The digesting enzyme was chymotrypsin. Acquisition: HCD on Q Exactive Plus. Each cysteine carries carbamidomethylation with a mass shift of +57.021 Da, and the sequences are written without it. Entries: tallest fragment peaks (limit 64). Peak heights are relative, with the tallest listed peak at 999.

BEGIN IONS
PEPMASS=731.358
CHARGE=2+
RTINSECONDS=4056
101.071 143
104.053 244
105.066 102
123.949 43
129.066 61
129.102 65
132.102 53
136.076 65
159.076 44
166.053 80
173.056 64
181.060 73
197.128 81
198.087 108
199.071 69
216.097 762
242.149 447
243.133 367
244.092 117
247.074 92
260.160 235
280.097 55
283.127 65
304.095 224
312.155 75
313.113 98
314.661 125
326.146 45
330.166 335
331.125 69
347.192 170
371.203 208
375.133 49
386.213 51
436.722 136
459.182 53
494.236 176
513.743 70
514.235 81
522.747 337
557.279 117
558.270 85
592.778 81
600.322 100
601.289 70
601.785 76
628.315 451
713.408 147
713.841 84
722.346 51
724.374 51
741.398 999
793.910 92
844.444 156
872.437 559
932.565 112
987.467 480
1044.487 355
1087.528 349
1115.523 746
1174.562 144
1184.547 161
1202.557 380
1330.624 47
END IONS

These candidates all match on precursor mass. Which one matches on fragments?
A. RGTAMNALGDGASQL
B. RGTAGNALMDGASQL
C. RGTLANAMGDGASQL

B, peptide RGTAGNALMDGASQL. Tally of matched b and y ions: 15 for A, 20 for B and 14 for C.

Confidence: 99%
Fragment annotation:
| m/z | ion |
|---|---|
| 741.398 | b8 |
| 216.097 | internal SQ |
| 1115.523 | b12 |
| 872.437 | b9 |
| 987.467 | b10 |
| 628.315 | b7 |
| 242.149 | y2-H2O |
| 1202.557 | b13 |
| 243.133 | y2-NH3 |
| 1044.487 | b11 |
| 1087.528 | a12 |
| 522.747 | b11++ |
| 330.166 | y3-NH3 |
| 104.053 | imm. M |
| 260.160 | y2 |
| 304.095 | internal MDG |
| 371.203 | b8++ |
| 494.236 | b10++ |
| 347.192 | y3 |
| 1184.547 | b13-H2O |
| 844.444 | a9 |
| 713.408 | a8 |
| 1174.562 | a13 |
| 101.071 | imm. Q |
| 436.722 | b9++ |
| 314.661 | b7++ |
| 244.092 | internal DGA |
| 557.279 | b6 |
| 198.087 | internal SQ-H2O |
| 600.322 | a7 |
| 247.074 | internal MD |
| 558.270 | b12++ |
| 514.235 | b11-NH3++ |
| 592.778 | b13-H2O++ |
| 601.785 | b13++ |
| 513.743 | b11-H2O++ |
| 331.125 | internal DGAS |
| 173.056 | internal DG |
| 129.066 | internal AG |
| 132.102 | y1 |
| 724.374 | b8-NH3 |
| 386.213 | b4 |
| 722.346 | prec-H2O++ |
| 375.133 | internal MDGA |
| 1330.624 | b14 |
| 159.076 | internal GT |